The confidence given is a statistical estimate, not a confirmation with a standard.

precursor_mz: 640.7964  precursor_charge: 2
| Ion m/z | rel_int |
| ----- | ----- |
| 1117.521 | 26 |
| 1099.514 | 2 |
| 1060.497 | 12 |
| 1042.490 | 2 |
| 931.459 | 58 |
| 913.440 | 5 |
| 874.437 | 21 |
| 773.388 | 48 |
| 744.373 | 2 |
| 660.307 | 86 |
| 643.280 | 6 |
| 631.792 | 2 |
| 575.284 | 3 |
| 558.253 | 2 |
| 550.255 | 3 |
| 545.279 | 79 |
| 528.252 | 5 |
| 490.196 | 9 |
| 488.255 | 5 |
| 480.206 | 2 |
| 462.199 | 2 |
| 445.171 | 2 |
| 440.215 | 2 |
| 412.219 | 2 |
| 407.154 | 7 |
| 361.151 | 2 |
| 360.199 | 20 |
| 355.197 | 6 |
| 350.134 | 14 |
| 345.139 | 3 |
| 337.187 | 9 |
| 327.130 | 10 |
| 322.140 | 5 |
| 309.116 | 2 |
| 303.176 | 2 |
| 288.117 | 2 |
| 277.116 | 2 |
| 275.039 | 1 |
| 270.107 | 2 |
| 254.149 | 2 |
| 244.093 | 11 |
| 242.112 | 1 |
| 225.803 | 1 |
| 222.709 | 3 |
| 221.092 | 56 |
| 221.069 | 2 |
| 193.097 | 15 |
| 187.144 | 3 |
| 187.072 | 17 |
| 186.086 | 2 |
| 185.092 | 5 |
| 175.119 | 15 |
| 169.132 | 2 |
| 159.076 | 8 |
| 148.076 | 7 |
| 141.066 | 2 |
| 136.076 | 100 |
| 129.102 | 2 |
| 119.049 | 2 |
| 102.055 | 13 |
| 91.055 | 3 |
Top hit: YGEGTIDGQGQR (confidence 99%)
Mods: none; Formula: C52H81N17O21; Calculated mass: 1279.5793 Da; Precursor error: -0.8 ppm; Matched intensity: 89%; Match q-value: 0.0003; Precursor neutral mass: 1279.578 Da
Peak identities:
y1 175.12
y2 303.18
y3 360.20
y4 488.26
y5 545.28
y6 660.31
y7 773.39
y8 874.44
y9 931.46
y10 1060.50
y11 1117.52
b2 221.09
b3 350.13
b4 407.15
y5-NH3 528.25
y6-NH3 643.28
y9-H2O 913.44
y10-H2O 1042.49
y11-H2O 1099.51
y11-H2O^2 550.26
b5-H2O 490.20
a2 193.10
a3 322.14
prec-H2O^2 631.79
int(GT-H2O) 141.07
int(GT) 159.08
int(GQ) 186.09
int(GE) 187.07
int(GEG) 244.09
int(EGT-H2O) 270.11
int(EGT) 288.12
int(GEGT) 345.14
Imm-E 102.06
Imm-Y 136.08

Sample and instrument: The specimen is from Verticillium dahliae JR2. Sample conditions: strain: JR2; material: mycelium; medium: simulated xylem medium; time: 2 days; extract: GFP pull-down eluate. The sample was digested using trypsin. Spectrometer: Q Exactive HF. Multiply charged fragments may be listed at their singly charged m/z, since the data were charge-deconvoluted.